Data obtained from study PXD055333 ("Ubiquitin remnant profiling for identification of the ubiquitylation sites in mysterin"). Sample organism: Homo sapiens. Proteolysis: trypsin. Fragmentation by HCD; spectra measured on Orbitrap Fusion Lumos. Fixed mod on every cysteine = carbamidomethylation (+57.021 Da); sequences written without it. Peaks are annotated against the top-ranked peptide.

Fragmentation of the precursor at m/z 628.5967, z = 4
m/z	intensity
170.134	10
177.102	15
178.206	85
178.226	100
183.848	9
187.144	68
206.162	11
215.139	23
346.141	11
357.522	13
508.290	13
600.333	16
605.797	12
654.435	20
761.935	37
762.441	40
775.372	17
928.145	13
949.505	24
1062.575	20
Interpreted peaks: {"187.14": "a2", "762.44": "y14 2+ iso1", "761.94": "y14 2+", "949.51": "y9", "215.14": "b2", "1062.58": "y10", "600.33": "b10 2+", "508.29": "y14 3+", "346.14": "internal MDV"}
Peptide call: TLFEK(gg)NAAPILHLSGMDVTIVK [tentative, 60%]
Observed mass: 2510.358 Da